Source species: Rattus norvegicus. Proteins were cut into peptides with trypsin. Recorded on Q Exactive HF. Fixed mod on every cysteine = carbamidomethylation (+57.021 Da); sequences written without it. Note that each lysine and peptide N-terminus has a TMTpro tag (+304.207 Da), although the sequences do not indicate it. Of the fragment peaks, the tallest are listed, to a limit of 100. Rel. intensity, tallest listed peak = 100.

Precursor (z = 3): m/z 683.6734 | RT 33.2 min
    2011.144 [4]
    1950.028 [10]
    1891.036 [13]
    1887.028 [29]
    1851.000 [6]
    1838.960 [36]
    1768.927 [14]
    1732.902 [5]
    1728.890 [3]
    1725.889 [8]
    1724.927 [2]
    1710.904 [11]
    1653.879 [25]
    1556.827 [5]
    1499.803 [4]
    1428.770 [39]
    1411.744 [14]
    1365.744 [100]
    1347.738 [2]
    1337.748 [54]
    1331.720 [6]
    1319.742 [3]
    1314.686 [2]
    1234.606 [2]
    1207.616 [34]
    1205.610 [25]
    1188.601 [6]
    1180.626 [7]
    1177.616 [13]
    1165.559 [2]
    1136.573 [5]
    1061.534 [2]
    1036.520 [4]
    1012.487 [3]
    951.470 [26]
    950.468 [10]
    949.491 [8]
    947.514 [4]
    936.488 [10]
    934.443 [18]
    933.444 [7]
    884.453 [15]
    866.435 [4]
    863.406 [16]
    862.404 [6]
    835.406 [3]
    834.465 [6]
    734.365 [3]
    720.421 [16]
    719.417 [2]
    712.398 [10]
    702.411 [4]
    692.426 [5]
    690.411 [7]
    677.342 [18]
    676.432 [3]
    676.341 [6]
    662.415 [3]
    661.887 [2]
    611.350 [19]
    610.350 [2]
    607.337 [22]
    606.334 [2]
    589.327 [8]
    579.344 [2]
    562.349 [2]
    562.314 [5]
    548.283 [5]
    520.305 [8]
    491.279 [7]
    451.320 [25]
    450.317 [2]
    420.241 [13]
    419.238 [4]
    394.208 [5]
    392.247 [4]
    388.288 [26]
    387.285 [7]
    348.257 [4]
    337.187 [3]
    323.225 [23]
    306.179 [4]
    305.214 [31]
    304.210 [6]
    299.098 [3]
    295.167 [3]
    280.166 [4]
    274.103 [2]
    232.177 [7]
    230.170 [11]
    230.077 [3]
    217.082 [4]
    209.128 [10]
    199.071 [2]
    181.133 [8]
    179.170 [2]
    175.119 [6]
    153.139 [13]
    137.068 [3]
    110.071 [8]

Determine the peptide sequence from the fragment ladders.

The precursor at m/z 683.6734 with charge 3+ has a neutral mass of 2047.998 Da.

Stepping through the y ions from the C-terminus, beginning from water plus a proton (19.018):
y1 451.320: +432.302 = K(+304.21)
y2 611.350: +160.030 = C(+57.02)
y3 712.398: +101.048 = T
y5 884.453: +172.055 = a gap that could be D + G
From the final y ion to the full peptide (MH+): 1164.55 = residues left unassigned

Take a proton (1.007) as the start and read the b series from the N-terminus:
b1 392.247: +391.240 = S with the terminal +304.21
b2 520.305: +128.058 = Q
b3 607.337: +87.032 = S
b4 720.421: +113.084 = L/I
b5 834.465: +114.044 = N
b6 949.491: +115.026 = D
b7 1036.520: +87.029 = S
b8 1165.559: +129.039 = E

Combined: SQSLNDSE<172.055>TCK. These steps give only the mass of each gap. L stands for leucine or isoleucine, which have the same mass.

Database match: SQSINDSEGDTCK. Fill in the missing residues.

172.055: GD, 172.048 by calculation
The whole peptide comes to 2047.998 Da, against 2047.998 measured.

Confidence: 99%
Annotated peaks: y1+ 451.320, y2+ 611.350, y2++ 306.179, y3+ 712.398, y5+ 884.453, b1+ 392.247, b2+ 520.305, b3+ 607.337, b4+ 720.421, b5+ 834.465, b6+ 949.491, b7+ 1036.520, b8+ 1165.559, y5-H2O+ 866.435, b3-H2O+ 589.327, b4-H2O+ 702.411, a3+ 579.344, a4+ 692.426, cleaved tag 305.214